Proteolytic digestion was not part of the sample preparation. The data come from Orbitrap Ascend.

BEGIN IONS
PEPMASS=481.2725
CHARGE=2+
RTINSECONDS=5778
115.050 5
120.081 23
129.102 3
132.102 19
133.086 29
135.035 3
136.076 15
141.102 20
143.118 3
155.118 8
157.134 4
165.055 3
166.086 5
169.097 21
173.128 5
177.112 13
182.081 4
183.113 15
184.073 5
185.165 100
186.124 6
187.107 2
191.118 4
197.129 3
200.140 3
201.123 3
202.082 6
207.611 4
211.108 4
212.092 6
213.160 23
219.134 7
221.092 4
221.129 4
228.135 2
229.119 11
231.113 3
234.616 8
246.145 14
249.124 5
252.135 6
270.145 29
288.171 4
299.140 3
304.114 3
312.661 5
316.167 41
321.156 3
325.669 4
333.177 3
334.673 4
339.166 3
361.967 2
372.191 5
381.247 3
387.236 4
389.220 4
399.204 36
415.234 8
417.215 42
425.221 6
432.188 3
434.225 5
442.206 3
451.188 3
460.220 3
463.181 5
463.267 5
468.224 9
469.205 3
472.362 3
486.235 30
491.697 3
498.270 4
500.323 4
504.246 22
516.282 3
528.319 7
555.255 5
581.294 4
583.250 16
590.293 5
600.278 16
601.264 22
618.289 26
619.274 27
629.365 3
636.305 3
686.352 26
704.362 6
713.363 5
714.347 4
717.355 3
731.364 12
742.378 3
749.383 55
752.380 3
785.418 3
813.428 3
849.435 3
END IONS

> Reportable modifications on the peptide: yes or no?
None to report.

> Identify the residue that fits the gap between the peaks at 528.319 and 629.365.
The two peaks differ by 101.046; this matches threonine (T), residue mass 101.048.

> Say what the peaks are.
132.102 is y1 +L | 246.145 is y2 +N | 333.177 is y3 +S | 434.225 is y4 +T | 581.294 is y5 +F | 749.383 is y7 +PA | 213.160 is b2 +VL | 381.247 is b4 +PA | 528.319 is b5 +F | 629.365 is b6 +T | 228.135 is y2-H2O | 229.119 is y2-NH3 | 185.165 is a2 | 500.323 is a5 | 316.167 is internal-PAF | 417.215 is internal-PAFT | 504.246 is internal-PAFTS | 618.289 is internal-PAFTSN | 120.081 is immonium F

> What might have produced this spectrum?
VLPAFTSNL
Chance of being right: 99%